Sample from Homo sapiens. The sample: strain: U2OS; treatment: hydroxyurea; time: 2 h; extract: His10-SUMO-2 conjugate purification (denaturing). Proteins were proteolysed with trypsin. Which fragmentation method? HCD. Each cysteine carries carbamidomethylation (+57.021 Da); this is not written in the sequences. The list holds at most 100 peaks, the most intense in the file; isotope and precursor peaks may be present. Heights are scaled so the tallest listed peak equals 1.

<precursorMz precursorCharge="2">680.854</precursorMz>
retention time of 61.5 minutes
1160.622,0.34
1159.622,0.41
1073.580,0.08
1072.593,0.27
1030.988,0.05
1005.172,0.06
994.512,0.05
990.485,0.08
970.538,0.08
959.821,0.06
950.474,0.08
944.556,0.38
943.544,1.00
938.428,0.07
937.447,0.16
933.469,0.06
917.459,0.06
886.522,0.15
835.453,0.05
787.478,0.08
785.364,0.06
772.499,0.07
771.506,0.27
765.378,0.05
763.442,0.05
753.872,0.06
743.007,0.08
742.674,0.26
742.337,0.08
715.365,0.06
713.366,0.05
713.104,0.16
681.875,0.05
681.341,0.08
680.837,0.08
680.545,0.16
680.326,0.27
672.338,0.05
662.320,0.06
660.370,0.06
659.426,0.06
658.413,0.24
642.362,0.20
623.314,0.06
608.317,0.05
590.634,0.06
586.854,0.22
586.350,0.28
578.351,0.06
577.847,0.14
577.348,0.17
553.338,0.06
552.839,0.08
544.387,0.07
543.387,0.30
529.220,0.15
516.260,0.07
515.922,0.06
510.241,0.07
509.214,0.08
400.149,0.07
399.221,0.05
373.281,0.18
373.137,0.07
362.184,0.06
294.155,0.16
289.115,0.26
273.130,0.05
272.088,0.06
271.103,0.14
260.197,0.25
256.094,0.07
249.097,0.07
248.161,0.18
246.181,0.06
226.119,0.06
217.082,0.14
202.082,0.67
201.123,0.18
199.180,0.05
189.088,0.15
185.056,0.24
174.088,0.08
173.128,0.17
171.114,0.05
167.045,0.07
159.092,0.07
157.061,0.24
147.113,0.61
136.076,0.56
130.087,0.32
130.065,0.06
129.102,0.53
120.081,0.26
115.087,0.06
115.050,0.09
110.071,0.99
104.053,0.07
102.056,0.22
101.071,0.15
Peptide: SNSEGDLDGLILK
Probability correct: 0.99
Modifications: none | Formula: C57H97N15O23 | Intensity explained: 43% | Bonds covered: 9 of 12 | From protein: Zinc finger protein 84 (ZNF84, P51523)
Explained peaks: 147.113 y1, 260.197 y2, 373.281 y3, 543.387 y5, 658.413 y6, 886.522 y8, 943.544 y9, 1072.593 y10, 1159.622 y11, 202.082 b2, 289.115 b3, 129.102 y1-H2O, 130.087 y1-NH3, 185.056 b2-NH3, 271.103 b3-H2O, 272.088 b3-NH3, 400.149 b4-H2O, 174.088 a2, 672.338 precursor-NH3++, 399.221 LDGL internal, 102.056 immonium E, 544.387 y5 iso1, 944.556 y9 iso1, 1160.622 y11 iso1